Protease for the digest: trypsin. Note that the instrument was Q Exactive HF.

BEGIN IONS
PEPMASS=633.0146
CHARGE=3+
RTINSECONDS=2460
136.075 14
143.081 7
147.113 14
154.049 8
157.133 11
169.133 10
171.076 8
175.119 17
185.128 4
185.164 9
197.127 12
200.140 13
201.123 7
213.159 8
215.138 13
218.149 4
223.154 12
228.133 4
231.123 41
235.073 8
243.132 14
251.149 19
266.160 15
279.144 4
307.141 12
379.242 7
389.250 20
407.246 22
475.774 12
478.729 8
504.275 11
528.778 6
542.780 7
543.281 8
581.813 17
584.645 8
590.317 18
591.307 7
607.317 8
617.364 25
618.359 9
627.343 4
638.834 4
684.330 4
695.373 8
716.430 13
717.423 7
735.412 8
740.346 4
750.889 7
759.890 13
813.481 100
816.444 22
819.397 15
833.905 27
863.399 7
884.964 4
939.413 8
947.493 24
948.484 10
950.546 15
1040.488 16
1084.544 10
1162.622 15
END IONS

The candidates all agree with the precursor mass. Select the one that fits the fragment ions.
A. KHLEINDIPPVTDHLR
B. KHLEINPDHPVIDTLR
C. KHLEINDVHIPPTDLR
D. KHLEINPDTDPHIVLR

KHLEINPDHPVIDTLR, option B.

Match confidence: near certain
Peak assignments: 169.133 is int(PV-CO), 175.119 is y1, 185.164 is int(VI-CO), 197.127 is int(PV), 200.140 is int(IN-CO), 213.159 is int(VI), 215.138 is int(TL), 223.154 is int(HL-CO), 228.133 is int(IN), 243.132 is int(LE), 251.149 is int(HL), 266.160 is b2, 379.242 is b3, 389.250 is y3, 407.246 is y7++, 475.774 is y8++, 504.275 is y4, 542.780 is b9++, 543.281 is b9++ M+1, 581.813 is y10++, 590.317 is y15+++, 591.307 is b10++, 617.364 is y5, 627.343 is precursor-NH3+++, 638.834 is y11++, 695.373 is y12++, 716.430 is y6, 735.412 is b6, 750.889 is y13-H2O++, 759.890 is y13++, 813.481 is y7, 816.444 is y14++, 884.964 is y15++, 947.493 is b8, 950.546 is y8, 1084.544 is b9, 1162.622 is y10